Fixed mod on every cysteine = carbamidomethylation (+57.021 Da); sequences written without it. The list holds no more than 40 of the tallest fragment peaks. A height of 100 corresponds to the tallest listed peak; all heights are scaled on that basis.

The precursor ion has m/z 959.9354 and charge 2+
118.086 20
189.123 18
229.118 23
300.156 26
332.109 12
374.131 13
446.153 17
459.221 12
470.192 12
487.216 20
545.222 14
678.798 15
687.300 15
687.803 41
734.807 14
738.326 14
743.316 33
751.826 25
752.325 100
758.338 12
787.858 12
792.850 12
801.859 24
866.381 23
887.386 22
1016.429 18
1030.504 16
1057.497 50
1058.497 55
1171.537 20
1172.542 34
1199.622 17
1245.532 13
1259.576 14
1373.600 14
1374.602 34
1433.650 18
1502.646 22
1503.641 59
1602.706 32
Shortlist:
1. SGDNLN[Deamidated]REAVNSDEVEAV [95%]
Elemental formula: C76H123N23O35
Calculated mass: 1917.8552 Da
Share of listed intensity explained: 46%
Cleavages seen: 10 of 17
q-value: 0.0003
Order taken from the database: S1-N4, N6-R7, A9-V10, S12-D13, V15-E16
Annotated peaks: 118.086 -> y(1), 189.123 -> y(2), 300.156 -> y(3)-H2O, 332.109 -> int. SDE, 374.131 -> b(4), 446.153 -> int. NSDE, 459.221 -> a(5), 470.192 -> b(5)-NH3, 487.216 -> b(5), 678.798 -> b(13)-NH3^2+, 687.300 -> b(13)^2+, 743.316 -> b(14)-NH3^2+, 751.826 -> b(14)^2+, 758.338 -> b(7), 792.850 -> b(15)-NH3^2+, 887.386 -> b(8), 1057.497 -> b(10), 1058.497 -> b(10) iso1, 1171.537 -> b(11), 1373.600 -> b(13), 1502.646 -> b(14)

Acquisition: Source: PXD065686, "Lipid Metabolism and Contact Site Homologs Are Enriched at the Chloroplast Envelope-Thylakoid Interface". The sample was taken from Lathyrus oleraceus. Conditions of this sample: material: chloroplast membrane fraction; extract: sucrose gradient membrane fraction, in-gel tryptic digest. Digestion protease: trypsin. The measurements were made on Orbitrap Eclipse.